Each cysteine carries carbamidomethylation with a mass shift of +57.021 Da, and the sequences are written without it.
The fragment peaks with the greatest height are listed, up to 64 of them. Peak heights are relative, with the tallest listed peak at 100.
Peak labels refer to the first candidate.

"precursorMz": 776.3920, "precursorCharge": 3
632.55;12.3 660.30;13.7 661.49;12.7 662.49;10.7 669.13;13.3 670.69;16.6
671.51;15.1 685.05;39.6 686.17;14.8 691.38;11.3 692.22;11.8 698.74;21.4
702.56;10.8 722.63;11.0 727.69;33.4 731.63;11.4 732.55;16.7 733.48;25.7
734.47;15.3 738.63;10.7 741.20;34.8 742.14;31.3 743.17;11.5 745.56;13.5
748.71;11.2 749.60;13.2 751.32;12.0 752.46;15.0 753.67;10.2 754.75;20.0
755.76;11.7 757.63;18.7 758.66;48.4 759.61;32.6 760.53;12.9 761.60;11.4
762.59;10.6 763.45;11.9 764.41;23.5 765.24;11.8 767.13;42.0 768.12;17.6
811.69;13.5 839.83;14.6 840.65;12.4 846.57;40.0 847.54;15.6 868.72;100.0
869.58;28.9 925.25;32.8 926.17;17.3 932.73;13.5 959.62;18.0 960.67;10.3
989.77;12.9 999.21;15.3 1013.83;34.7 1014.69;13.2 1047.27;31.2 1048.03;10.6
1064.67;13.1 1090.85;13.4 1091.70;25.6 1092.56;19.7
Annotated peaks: 632.55 [y_6], 685.05 [b_13++], 727.69 [y_21+++], 733.48 [y_7], 734.47 [y_7 M+1], 741.20 [b_14++], 811.69 [y_15++], 846.57 [y_8], 847.54 [y_8 M+1], 868.72 [y_17++], 925.25 [y_18++], 959.62 [y_9], 960.67 [y_9 M+1], 989.77 [y_19++], 999.21 [b_19++], 1047.27 [y_20++]
Possible sequences: {"FSDEIGGHLMSGHIITTAEIAK": "99%"}
Modified residues: none; Chemical formula: C102H163N27O33S; Calculated monoisotopic mass: 2326.1627 Da; Precursor error: -3.7 ppm; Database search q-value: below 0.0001

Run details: The proteins were cleaved with trypsin. Acquisition instrument: LTQ Orbitrap Velos. Fragment tolerance: 0.5 m/z.